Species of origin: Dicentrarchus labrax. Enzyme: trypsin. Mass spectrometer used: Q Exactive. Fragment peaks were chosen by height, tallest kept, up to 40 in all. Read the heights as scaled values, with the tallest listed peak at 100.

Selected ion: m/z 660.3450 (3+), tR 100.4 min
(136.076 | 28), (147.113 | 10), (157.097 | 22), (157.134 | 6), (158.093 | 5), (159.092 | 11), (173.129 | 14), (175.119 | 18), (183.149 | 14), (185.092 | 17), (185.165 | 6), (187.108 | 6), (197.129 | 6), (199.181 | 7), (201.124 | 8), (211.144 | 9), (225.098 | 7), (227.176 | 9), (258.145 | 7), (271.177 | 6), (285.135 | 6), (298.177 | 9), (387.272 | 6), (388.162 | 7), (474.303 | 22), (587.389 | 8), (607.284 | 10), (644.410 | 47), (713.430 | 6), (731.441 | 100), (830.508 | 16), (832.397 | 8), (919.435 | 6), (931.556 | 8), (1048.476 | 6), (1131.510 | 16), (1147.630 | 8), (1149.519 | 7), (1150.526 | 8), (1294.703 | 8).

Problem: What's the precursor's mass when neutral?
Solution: Result 1978.013 Da; calc: (m/z − 1.00728) × 3.

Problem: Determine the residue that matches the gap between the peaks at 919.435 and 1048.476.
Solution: gap=129.041; residue=glutamate (E); residue mass=129.043

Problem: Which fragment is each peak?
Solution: 136.076 = Imm-Y; 157.097 = a2; 158.093 = y1-NH3; 173.129 = internal TV-CO; 175.119 = y1; 183.149 = internal PI-CO; 185.092 = b2; 187.108 = internal VS; 201.124 = internal TV; 211.144 = internal PI; 225.098 = internal SH; 258.145 = internal SGL; 271.177 = y2-NH3; 285.135 = internal HF; 298.177 = b3; 387.272 = y3; 388.162 = internal YSH; 474.303 = y4; 587.389 = y5; 644.410 = y6; 713.430 = y7-H2O; 731.441 = y7; 830.508 = y8; 832.397 = b7; 919.435 = b8; 931.556 = y9; 1048.476 = b9; 1131.510 = b10-H2O; 1147.630 = y11; 1149.519 = b10; 1150.526 = b10 M+1; 1294.703 = y12

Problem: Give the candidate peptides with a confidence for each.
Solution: SPIYSHFSETVSGLSVIR, almost certain

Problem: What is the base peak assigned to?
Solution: Assignment for m/z 731.441: y7, i.e. the last 7 residues (SGLSVIR), charge 1+.

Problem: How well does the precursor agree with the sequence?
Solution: The deviation from the calculated m/z of 660.3459 is -1.4 ppm.

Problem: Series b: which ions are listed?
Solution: b2, b3, b7, b8, b9 and b10.